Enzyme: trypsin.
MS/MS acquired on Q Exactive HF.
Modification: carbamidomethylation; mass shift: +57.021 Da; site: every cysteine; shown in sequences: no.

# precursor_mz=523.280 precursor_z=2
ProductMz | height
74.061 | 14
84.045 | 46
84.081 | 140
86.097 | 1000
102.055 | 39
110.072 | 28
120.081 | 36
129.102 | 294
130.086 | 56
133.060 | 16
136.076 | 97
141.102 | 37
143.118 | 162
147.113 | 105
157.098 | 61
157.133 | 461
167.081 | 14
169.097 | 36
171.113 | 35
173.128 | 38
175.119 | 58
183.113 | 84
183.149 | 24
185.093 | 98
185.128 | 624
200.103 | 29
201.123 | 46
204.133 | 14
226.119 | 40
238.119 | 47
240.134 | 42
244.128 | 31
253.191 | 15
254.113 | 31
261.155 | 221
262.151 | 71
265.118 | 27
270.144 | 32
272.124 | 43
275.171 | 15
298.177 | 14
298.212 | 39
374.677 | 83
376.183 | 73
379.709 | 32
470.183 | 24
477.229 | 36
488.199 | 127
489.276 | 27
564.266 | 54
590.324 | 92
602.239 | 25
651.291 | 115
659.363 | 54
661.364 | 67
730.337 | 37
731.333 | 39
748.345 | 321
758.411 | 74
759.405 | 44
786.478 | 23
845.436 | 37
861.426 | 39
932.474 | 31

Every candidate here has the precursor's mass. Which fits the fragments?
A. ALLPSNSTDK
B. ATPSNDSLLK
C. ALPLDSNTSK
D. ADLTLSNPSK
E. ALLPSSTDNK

Option E: ALLPSSTDNK.

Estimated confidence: confident
Matched peaks:
  74.06 imm. T
  84.08 imm. K-NH3
  86.10 imm. L/I
  129.10 y1-H2O
  130.09 y1-NH3
  147.11 y1
  157.10 internal-PS-CO
  157.13 a2
  167.08 internal-PS-H2O
  185.09 internal-PS
  185.13 b2
  244.13 y2-NH3
  254.11 internal-PSS-H2O
  261.16 y2
  272.12 internal-PSS
  298.18 internal-LPS
  298.21 b3
  374.68 y7^2
  376.18 y3
  477.23 y4
  488.20 internal-PSSTD
  564.27 y5
  602.24 internal-PSSTDN
  651.29 y6
  730.34 y7-H2O
  748.35 y7
  861.43 y8